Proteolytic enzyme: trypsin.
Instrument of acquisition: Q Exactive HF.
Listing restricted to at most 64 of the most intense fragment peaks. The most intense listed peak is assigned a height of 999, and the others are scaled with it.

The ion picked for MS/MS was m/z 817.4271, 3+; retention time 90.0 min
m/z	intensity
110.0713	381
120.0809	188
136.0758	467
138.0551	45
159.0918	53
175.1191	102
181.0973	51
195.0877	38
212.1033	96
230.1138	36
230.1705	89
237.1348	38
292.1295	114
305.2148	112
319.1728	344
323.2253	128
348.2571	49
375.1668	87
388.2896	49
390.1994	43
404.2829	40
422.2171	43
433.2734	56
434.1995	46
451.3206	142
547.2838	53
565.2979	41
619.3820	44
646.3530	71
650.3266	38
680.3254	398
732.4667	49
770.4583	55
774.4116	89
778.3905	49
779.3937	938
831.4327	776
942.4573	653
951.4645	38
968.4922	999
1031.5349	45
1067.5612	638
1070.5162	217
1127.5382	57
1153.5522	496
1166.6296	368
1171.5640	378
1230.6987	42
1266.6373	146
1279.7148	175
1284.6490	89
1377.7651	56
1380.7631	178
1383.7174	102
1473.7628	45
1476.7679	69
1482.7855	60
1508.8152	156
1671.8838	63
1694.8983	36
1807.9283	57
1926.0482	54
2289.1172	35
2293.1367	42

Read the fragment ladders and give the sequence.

Precursor at m/z 817.4271 and 3+, hence neutral mass 2449.259 Da.

y ladder from the C-terminus, baseline water + proton = 19.018:
y1 175.1191: +156.1013 = R
y3 319.1728: +144.0537 = a gap consistent with G + S
y4 434.1995: +115.0267 = D
y5 547.2838: +113.0843 = L/I
y6 646.3530: +99.0692 = V
y7 774.4116: +128.0586 = Q
y8 831.4327: +57.0211 = G
y9 968.4922: +137.0595 = H
y10 1067.5612: +99.0690 = V
y11 1166.6296: +99.0684 = V
y12 1279.7148: +113.0852 = L/I
y13 1380.7631: +101.0483 = T
y14 1508.8152: +128.0521 = Q
y15 1671.8838: +163.0686 = Y
Last y ion to whole peptide (MH+): 778.38 = an unread stretch

b series read N-terminus first; origin at a proton (1.007):
b2 565.2979: +564.2906 = a gap consistent with E + M, after taking off the terminal +304.21
b3 680.3254: +115.0275 = D
b4 779.3937: +99.0683 = V
b5 942.4573: +163.0636 = Y
b6 1070.5162: +128.0589 = Q
b7 1171.5640: +101.0478 = T
b8 1284.6490: +113.0850 = L/I
b9 1383.7174: +99.0684 = V
b10 1482.7855: +99.0681 = V

These steps get as far as (564.2906 Da)DVYQTLVVHGQVLD(144.0537 Da)R, leaving the gaps open. L stands for leucine or isoleucine, which have the same mass.

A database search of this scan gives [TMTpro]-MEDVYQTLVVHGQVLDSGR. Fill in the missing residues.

[TMTpro]-ME weighs 564.290, for the gap of 564.2906.
SG weighs 144.053, for the gap of 144.0537.
The peptide's calculated mass is 2449.260 Da.

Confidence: very high, 99%
Peaks accounted for: 968.4922 y(9); 779.3937 b(4); 831.4327 y(8); 942.4573 b(5); 1067.5612 y(10); 1153.5522 b(7)-H2O; 136.0758 immonium Y; 680.3254 b(3); 110.0713 immonium H; 1171.5640 b(7); 1166.6296 y(11); 319.1728 y(3); 1070.5162 b(6); 1380.7631 y(13); 1279.7148 y(12); 1508.8152 y(14); 1266.6373 b(8)-H2O; 292.1295 internal YQ; 305.2148 tag ion; 175.1191 y(1); 1383.7174 b(9); 212.1033 internal QT-H2O; 774.4116 y(7); 1284.6490 b(8); 646.3530 y(6); 1671.8838 y(15); 1482.7855 b(10); 547.2838 y(5); 434.1995 y(4); 422.2171 internal VHGQ; 565.2979 b(2); 195.0877 internal HG; 237.1348 internal VH; 951.4645 y(9)-NH3; 230.1138 internal QT